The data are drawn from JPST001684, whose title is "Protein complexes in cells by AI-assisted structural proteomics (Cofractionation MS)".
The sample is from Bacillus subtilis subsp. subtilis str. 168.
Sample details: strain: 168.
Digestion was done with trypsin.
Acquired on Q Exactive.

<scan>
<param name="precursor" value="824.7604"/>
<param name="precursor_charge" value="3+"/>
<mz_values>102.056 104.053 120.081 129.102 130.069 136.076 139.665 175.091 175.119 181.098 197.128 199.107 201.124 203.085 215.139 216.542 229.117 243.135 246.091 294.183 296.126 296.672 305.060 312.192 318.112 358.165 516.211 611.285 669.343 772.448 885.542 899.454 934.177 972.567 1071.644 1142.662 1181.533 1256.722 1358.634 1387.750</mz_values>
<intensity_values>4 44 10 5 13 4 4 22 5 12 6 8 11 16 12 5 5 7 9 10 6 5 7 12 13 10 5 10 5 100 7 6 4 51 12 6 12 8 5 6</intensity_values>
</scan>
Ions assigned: 102.056 imm E, 104.053 imm M, 175.091 a2, 175.119 y1, 181.098 internal-PT-18, 197.128 internal-PV, 199.107 internal-PT, 201.124 internal-SI, 203.085 b2, 215.139 internal-TI, 229.117 internal-VE, 246.091 internal-MN, 294.183 internal-PTI-18, 312.192 internal-PTI, 318.112 b3, 516.211 b5, 611.285 b6-18, 669.343 internal-PTIVEE, 772.448 y7, 885.542 y8, 972.567 y9, 1071.644 y10, 1142.662 y11, 1256.722 y12, 1387.750 y13
Candidate: MADPTIVEEVMNAVSIPVMAKAR
Est. probability: 99%
Chemical formula: C106H182N28O33S3 | Precursor error: +0.3 ppm | Backbone bonds with an ion: 11 of 22 | From protein: Pyridoxal 5'-phosphate synthase subunit PdxS (pdxS, P37527) | Protein positions: 61-83 | Observed mass: 2471.259 Da | Residues whose order the peaks leave open: M1-A2, P4-T5, I6-V10, P17-A22